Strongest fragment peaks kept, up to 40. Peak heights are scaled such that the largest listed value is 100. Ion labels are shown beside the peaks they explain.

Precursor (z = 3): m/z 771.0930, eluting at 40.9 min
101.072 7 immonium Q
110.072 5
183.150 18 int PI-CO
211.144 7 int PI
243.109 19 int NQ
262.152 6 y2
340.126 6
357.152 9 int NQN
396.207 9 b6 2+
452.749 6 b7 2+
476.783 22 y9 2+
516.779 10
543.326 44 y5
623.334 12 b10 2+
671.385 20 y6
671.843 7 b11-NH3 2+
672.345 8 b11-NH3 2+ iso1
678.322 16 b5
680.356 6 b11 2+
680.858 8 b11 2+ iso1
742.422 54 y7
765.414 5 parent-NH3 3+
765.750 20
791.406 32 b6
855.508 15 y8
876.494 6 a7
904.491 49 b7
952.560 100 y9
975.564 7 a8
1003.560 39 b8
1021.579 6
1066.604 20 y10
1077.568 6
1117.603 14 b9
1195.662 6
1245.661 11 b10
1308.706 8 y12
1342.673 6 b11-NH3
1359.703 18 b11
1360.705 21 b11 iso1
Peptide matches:
* RTYQELLVNQNPIAQPLASR [0.99]
Modified residues: none | Chemical formula: C101H167N31O31 | Mass error: +5.5 ppm | Intensity explained: 91% | Organism: Homo sapiens | Order not fixed by the main ion series: R1-E5, P16-A18, S19-R20

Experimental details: Source species: Homo sapiens. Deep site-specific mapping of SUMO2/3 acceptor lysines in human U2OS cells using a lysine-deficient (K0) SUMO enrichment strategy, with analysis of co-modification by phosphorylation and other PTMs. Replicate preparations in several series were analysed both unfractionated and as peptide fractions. The sample: strain: U2OS; material: cells; method: Q Exactive HF; fraction: F6. Fragmentation | HCD.